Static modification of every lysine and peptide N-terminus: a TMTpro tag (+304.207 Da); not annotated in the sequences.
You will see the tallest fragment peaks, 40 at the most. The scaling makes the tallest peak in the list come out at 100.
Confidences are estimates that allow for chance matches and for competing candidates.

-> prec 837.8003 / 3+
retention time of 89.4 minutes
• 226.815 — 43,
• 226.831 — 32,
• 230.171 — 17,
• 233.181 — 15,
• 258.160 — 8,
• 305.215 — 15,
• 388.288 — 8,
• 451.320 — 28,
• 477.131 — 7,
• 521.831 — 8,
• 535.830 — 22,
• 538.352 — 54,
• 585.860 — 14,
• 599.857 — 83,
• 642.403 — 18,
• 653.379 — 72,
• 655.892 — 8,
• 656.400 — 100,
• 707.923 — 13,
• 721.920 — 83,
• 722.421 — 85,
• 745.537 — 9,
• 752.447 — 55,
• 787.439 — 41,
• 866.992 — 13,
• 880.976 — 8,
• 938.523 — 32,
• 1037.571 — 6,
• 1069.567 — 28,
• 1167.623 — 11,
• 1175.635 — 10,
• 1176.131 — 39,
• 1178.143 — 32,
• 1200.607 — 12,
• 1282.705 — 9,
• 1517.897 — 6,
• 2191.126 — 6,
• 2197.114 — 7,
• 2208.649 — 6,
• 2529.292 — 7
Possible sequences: {"KGFEQLMMWVDSK": "almost certain, 99%"}
Modified residues: only the fixed ones; Mass error: -2.2 ppm; Precursor neutral mass: 2510.379 Da; Residues whose order the peaks leave open: K1-E4
Peak labels:
451.320,y1
538.352,y2
653.379,y3
752.447,y4
938.523,y5
1069.567,y6
1200.607,y7
535.830,b4(2+)
599.857,b5(2+)
656.400,b6(2+)
721.920,b7(2+)
787.439,b8(2+)
305.215,intact tag
722.421,b7(2+) isotope

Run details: Enzyme: trypsin. Spectra were acquired on Orbitrap Fusion Lumos.